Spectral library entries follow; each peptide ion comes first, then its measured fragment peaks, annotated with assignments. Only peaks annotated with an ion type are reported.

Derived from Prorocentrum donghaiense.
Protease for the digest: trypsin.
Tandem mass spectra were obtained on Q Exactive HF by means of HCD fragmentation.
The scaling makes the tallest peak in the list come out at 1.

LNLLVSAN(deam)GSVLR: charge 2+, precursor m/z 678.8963
175.1187[0.16] "y1"
200.1388[0.07] "a2"
211.1069[0.06] "b2-NH3"
213.1582[0.05] "internal LV"
228.1341[1.00] "b2"
313.2216[0.03] "a3"
341.2177[0.58] "b3"
531.3232[0.45] "y5"
646.3518[0.21] "y6"
717.3884[0.08] "y7"
804.4197[0.46] "y8"
903.4841[0.43] "y9"
1016.5698[0.21] "y10"
Match probability: 0.99

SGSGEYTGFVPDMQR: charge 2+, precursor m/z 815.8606
120.0808[0.44] "immonium F"
136.0754[0.25] "immonium Y"
145.0605[0.19] "b2"
175.1187[0.20] "y1"
185.0917[0.07] "internal PD-CO"
187.0709[0.12] "internal GE"
213.0870[0.07] "internal PD"
214.0825[0.05] "b3-H2O"
232.0921[0.06] "b3"
256.0916[0.07] "internal SGE-H2O"
265.1167[0.06] "internal YT"
271.1031[0.13] "b4-H2O"
274.1021[0.12] "internal SGE"
303.1761[0.05] "y2"
350.1347[0.07] "internal GEY"
390.1602[0.05] "a5"
400.1460[0.18] "b5-H2O"
418.1549[0.12] "b5"
434.2175[0.39] "y3"
563.2053[0.08] "b6-H2O"
629.2717[0.12] "y5-NH3"
646.2969[1.00] "y5"
745.3649[0.32] "y6"
892.4326[0.20] "y7"
949.4536[0.63] "y8"
1050.5013[0.55] "y9"
1213.5612[0.30] "y10"
Match probability: 0.99